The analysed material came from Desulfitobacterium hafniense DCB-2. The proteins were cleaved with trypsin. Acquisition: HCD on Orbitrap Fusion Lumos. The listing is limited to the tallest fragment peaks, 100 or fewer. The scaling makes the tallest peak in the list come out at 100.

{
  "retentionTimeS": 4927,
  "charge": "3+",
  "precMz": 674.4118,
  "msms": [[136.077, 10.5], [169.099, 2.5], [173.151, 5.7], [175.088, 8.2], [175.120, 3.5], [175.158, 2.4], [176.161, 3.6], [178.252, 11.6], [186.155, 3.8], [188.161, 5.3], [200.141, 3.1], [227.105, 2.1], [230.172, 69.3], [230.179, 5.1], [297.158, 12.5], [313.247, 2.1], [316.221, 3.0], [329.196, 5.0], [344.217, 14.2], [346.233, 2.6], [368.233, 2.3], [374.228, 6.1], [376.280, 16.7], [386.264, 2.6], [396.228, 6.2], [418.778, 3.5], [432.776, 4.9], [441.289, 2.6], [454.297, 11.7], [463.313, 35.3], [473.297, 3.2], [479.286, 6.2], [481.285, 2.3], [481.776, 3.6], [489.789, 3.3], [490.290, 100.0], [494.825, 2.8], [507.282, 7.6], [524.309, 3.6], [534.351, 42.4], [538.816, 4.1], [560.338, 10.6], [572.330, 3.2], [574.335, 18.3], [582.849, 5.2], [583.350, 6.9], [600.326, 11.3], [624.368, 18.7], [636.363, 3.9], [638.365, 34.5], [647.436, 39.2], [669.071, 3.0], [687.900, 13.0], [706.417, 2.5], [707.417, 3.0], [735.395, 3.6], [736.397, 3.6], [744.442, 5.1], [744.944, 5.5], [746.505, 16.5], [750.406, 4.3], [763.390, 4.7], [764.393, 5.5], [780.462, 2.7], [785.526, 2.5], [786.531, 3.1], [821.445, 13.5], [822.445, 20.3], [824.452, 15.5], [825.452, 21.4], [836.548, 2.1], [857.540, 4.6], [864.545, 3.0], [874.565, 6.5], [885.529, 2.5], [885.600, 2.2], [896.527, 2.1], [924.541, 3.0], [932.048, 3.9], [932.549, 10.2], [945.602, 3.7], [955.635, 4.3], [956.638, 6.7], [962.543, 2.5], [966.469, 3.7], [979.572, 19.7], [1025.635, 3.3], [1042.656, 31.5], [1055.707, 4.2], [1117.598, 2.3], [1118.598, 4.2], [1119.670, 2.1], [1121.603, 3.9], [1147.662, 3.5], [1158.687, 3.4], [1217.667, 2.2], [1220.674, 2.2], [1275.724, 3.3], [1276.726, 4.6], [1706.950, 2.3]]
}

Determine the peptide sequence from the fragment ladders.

The precursor, m/z 674.4118 with charge state 3+, has neutral mass 2020.214 Da.

y series, C-terminal end first, starting from the mass of water plus a proton (19.018):
y1 376.280: +357.262 = K(+229.16)
y2 463.313: +87.033 = S
y3 534.351: +71.038 = A
y4 647.436: +113.085 = L/I
y5 746.505: +99.069 = V
y6 874.565: +128.060 = Q
y7 945.602: +71.037 = A
y8 1042.656: +97.054 = P
Remainder from the last y ion to MH+: 978.56 = an unread stretch

The b ladder begins at 1.007 (a proton) and is read from the N-terminus:
b1 344.217: +343.210 = N with the terminal +229.16
b2 507.282: +163.065 = Y
b3 864.545: +357.263 = K(+229.16)
b4 979.572: +115.027 = D
b6 1147.662: +168.090 = possibly A + P (order not shown)
b7 1275.724: +128.062 = Q

It matches (tmt)-NYK(tmt)DPAQVLASK(tmt), which is 2020.193 Da by calculation. The ladders do not distinguish L from I.

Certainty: 99%
Fragment ions: Imm-Y at 136.077 | int. PA at 169.099 | tag ion at 230.172 | int. PAQ at 297.158 | a1 at 316.221 | b1 at 344.217 | y1 at 376.280 | int. PAQV at 396.228 | b3^2+ at 432.776 | y2 at 463.313 | int. K(tmt)D at 473.297 | a2 at 479.286 | b4-18^2+ at 481.285 | b4-17^2+ at 481.776 | b4^2+ at 490.290 | b2 at 507.282 | y3 at 534.351 | b5^2+ at 538.816 | b6^2+ at 574.335 | int. YK(tmt)D at 636.363 | b7^2+ at 638.365 | y4 at 647.436 | b8^2+ at 687.900 | b9^2+ at 744.442 | b9^2+ 13C at 744.944 | y5 at 746.505 | a3 at 836.548 | y6-17 at 857.540 | b3 at 864.545 | y6 at 874.565 | y7 at 945.602 | b4-17 at 962.543 | b4 at 979.572 | y8-17 at 1025.635 | y8 at 1042.656 | a6 at 1119.670 | b6 at 1147.662 | b7 at 1275.724 | b7 13C at 1276.726